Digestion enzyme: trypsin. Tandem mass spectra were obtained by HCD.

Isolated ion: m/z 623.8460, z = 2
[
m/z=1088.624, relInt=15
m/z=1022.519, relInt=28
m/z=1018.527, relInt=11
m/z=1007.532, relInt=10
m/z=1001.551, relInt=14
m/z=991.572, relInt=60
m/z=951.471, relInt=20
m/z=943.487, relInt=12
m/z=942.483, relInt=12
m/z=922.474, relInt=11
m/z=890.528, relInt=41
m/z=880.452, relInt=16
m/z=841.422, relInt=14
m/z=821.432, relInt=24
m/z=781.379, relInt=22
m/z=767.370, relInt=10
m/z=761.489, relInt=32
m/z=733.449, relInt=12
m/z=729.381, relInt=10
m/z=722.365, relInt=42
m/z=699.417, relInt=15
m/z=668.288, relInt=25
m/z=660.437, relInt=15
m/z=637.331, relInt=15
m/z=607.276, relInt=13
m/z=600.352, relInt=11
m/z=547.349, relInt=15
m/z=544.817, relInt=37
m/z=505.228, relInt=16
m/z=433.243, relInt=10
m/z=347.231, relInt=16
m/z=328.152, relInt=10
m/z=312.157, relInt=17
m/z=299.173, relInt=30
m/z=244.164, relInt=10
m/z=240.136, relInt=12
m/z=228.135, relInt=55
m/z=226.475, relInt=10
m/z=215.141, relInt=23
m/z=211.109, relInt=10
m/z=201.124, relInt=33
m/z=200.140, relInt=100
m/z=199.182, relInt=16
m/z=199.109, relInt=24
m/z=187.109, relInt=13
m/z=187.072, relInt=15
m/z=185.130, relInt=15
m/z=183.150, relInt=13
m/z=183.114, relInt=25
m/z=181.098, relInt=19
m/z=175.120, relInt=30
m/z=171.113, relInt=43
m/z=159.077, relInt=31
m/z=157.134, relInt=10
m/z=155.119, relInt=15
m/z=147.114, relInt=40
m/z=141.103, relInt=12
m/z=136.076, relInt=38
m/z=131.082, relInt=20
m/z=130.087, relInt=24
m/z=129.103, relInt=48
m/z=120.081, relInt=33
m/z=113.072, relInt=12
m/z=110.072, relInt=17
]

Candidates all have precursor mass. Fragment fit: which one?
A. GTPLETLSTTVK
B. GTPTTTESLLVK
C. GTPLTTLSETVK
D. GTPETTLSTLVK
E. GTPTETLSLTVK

Choice E (GTPTETLSLTVK).

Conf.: 0.99
Identified fragments:
| m/z | ion |
|---|---|
| 147.114 | y1 |
| 347.231 | y3 |
| 547.349 | y5 |
| 660.437 | y6 |
| 761.489 | y7 |
| 890.528 | y8 |
| 991.572 | y9 |
| 1088.624 | y10 |
| 544.817 | y10^2+ |
| 159.077 | b2 |
| 129.103 | y1-18 |
| 130.087 | y1-17 |
| 131.082 | a2 |
| 228.135 | a3 |
| 328.152 | internal-PTE |